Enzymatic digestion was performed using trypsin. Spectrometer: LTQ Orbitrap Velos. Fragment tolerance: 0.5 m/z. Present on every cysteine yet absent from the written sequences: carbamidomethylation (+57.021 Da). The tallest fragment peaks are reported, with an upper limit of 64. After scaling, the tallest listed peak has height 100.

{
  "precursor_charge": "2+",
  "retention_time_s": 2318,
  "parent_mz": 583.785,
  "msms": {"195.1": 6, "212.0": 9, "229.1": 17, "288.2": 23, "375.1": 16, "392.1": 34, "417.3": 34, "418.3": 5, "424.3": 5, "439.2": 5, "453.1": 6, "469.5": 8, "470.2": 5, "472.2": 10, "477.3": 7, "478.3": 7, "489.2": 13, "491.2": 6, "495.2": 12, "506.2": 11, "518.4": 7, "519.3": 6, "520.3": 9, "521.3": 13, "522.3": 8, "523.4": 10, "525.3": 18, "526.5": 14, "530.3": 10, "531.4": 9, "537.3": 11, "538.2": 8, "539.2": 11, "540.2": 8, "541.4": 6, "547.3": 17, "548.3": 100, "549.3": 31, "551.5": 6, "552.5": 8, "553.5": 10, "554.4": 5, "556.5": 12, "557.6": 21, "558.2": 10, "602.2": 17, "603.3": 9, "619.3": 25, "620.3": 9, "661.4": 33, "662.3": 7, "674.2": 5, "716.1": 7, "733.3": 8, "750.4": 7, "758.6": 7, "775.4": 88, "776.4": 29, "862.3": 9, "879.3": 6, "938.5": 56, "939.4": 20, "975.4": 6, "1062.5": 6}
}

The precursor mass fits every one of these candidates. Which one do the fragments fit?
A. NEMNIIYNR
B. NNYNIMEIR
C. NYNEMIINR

B. Matched fragment ions of the b and y series: 4 for A, 14 for B and 4 for C.

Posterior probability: 0.99
Marked peaks:
- y(2), 288.2
- y(3), 417.3
- y(4), 548.3
- y(5), 661.4
- y(6), 775.4
- y(7), 938.5
- b(2), 229.1
- b(3), 392.1
- b(4), 506.2
- b(5), 619.3
- b(6), 750.4
- b(7), 879.3
- y(4)-H2O, 530.3
- b(2)-NH3, 212.0
- b(3)-NH3, 375.1
- b(4)-NH3, 489.2
- b(5)-NH3, 602.2
- b(6)-NH3, 733.3
- b(7)-NH3, 862.3
- b(8)-NH3, 975.4
- a(4), 478.3
- y(3) M+1, 418.3
- y(4) M+1, 549.3
- b(5) M+1, 620.3
- y(5) M+1, 662.3
- y(6) M+1, 776.4
- y(7) M+1, 939.4